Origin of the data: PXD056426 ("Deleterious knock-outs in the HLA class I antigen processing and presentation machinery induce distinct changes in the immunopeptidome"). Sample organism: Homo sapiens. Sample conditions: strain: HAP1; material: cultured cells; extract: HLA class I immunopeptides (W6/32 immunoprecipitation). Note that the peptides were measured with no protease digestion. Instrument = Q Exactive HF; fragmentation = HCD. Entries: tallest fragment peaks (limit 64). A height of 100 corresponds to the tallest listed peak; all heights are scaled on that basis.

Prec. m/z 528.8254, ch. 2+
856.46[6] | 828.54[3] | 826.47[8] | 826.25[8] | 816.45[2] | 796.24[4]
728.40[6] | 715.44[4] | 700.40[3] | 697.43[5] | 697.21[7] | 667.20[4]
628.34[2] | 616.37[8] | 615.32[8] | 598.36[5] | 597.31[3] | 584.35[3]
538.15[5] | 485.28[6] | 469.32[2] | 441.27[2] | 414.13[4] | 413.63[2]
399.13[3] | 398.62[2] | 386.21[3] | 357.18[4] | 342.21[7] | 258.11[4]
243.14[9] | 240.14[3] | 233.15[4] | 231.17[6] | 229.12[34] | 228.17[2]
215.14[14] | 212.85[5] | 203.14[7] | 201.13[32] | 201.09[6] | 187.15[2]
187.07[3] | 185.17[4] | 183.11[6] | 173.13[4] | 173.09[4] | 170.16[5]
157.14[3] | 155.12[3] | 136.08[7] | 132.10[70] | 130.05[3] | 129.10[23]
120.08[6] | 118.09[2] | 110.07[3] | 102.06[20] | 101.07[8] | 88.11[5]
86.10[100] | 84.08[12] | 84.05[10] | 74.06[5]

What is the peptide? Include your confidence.
1. VEIVKQEVL | confident

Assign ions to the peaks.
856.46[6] ? | 828.54[3] y7 | 826.47[8] b7 | 826.25[8] ? | 816.45[2] ? | 796.24[4] ?
728.40[6] ? | 715.44[4] y6 | 700.40[3] ? | 697.43[5] b6 | 697.21[7] ? | 667.20[4] ?
628.34[2] ? | 616.37[8] y5 | 615.32[8] ? | 598.36[5] y5-H2O | 597.31[3] ? | 584.35[3] ?
538.15[5] ? | 485.28[6] internal VKQE | 469.32[2] internal IVKQ | 441.27[2] b4 | 414.13[4] ? | 413.63[2] ?
399.13[3] ? | 398.62[2] ? | 386.21[3] internal KQE | 357.18[4] internal QEV | 342.21[7] b3 | 258.11[4] internal QE
243.14[9] internal EI | 240.14[3] ? | 233.15[4] ? | 231.17[6] y2 | 229.12[34] b2 | 228.17[2] internal VK
215.14[14] internal EI-CO | 212.85[5] ? | 203.14[7] ? | 201.13[32] a2 | 201.09[6] ? | 187.15[2] ?
187.07[3] ? | 185.17[4] ? | 183.11[6] ? | 173.13[4] ? | 173.09[4] ? | 170.16[5] ?
157.14[3] ? | 155.12[3] ? | 136.08[7] ? | 132.10[70] y1 | 130.05[3] ? | 129.10[23] ?
120.08[6] ? | 118.09[2] ? | 110.07[3] ? | 102.06[20] immonium E | 101.07[8] immonium Q | 88.11[5] ?
86.10[100] immonium L/I | 84.08[12] immonium K-NH3 | 84.05[10] immonium E-H2O | 74.06[5] ?

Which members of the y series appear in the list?
y1, y2, y5, y6 and y7.